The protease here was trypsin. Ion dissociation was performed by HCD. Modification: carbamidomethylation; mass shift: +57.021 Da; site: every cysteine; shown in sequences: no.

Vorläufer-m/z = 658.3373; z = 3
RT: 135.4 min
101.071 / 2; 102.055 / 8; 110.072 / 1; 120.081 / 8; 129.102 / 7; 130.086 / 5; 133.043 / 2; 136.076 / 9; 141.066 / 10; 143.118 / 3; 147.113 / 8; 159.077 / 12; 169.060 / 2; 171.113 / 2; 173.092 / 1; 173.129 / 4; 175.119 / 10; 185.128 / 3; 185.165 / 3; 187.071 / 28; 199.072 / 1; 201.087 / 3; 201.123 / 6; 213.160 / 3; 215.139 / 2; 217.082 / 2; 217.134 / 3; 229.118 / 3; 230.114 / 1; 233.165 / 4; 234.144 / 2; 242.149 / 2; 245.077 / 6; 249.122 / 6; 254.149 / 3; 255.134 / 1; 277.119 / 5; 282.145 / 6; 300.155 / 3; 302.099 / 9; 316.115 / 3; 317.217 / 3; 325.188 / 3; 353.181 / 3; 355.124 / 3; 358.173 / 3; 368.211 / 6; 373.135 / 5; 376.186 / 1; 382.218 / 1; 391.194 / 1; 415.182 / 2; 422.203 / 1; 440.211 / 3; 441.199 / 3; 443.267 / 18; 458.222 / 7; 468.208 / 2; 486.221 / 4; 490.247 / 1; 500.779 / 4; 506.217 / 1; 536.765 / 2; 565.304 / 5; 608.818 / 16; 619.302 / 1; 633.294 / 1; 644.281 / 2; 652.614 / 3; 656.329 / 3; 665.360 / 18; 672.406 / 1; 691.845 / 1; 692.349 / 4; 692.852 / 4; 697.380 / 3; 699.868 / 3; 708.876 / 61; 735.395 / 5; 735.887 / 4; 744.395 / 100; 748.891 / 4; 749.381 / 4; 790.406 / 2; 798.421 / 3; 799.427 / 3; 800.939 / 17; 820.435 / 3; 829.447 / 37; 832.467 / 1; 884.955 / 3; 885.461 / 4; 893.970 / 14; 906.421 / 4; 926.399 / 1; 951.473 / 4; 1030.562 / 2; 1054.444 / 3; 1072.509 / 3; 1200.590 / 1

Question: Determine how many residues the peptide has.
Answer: 19 residues.

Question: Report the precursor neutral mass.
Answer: The expression (m/z − 1.00728) × 3 evaluates to 1971.990 Da.

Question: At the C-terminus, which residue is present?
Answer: It is arginine (R).

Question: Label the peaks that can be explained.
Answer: {"y1": 175.119, "y6": 672.406, "y8 2+": 443.267, "y9 2+": 500.779, "y10 2+": 565.304, "y11 2+": 608.818, "y12 2+": 665.360, "y13 2+": 708.876, "y14 2+": 744.395, "y15 2+": 800.939, "y16 2+": 829.447, "y17 2+": 893.970, "y18 2+": 951.473, "b2": 187.071, "b3": 316.115, "b4": 373.135, "b5": 486.221, "y13-H2O 2+": 699.868, "y14-H2O 2+": 735.395, "y14-NH3 2+": 735.887, "y16-H2O 2+": 820.435, "y17-H2O 2+": 884.955, "y17-NH3 2+": 885.461, "b2-H2O": 169.060, "b4-H2O": 355.124, "b5-H2O": 468.208, "a2": 159.077, "a5": 458.222, "internal GL-CO": 143.118, "internal GL": 171.113, "internal SL-CO": 173.129, "internal LA": 185.128, "internal SE-H2O": 199.072, "internal SL": 201.123, "internal SE": 217.082, "internal GLA": 242.149, "internal DE": 245.077, "internal EGL-H2O": 282.145, "internal EGL": 300.155, "internal DEG": 302.099, "internal DEGL": 415.182, "imm. E": 102.055}

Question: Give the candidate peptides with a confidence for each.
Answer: ADEGLASLSEDGRSPISIR, very strong